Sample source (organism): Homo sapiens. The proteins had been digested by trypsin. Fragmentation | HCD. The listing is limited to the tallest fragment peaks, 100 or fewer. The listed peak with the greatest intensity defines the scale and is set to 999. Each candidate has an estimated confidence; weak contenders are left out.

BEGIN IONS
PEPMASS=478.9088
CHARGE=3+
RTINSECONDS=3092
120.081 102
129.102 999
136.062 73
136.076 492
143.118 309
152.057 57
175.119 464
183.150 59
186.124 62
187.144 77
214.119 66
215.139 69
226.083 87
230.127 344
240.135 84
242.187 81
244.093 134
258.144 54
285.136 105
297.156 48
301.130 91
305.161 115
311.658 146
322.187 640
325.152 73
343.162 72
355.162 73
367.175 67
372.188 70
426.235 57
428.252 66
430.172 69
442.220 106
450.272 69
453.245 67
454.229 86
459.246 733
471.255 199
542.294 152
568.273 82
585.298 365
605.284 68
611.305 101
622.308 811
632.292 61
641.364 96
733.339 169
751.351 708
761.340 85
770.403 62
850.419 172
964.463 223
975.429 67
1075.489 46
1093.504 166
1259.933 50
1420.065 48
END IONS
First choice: [+43.0058]-GLKENVEYHFR
Probability correct: 99%
Next best: none in contention
Molecular formula: C64H95N19O19
Precursor mass error: -0.4 ppm
Explained intensity: 74%
Source protein: Titin (TTN, Q8WZ42)
Marked peaks:
m/z 175.119: y1
m/z 322.187: y2
m/z 459.246: y3
m/z 230.127: y3 2+
m/z 622.308: y4
m/z 311.658: y4 2+
m/z 751.351: y5
m/z 850.419: y6
m/z 964.463: y7
m/z 1093.504: y8
m/z 611.305: y9 2+
m/z 214.119: b2
m/z 471.255: b4
m/z 585.298: b5
m/z 305.161: y2-NH3
m/z 442.220: y3-NH3
m/z 605.284: y4-NH3
m/z 733.339: y5-H2O
m/z 367.175: y5-H2O 2+
m/z 1075.489: y8-H2O
m/z 453.245: b4-H2O
m/z 454.229: b4-NH3
m/z 568.273: b5-NH3
m/z 186.124: a2
m/z 226.083: int. EN-H2O
m/z 240.135: int. KE-H2O
m/z 242.187: int. LK
m/z 244.093: int. EN
m/z 258.144: int. KE
m/z 285.136: int. HF
m/z 301.130: int. YH
m/z 325.152: int. ENV-H2O
m/z 343.162: int. ENV
m/z 372.188: int. KEN
m/z 430.172: int. EYH
m/z 120.081: F immonium
m/z 136.076: Y immonium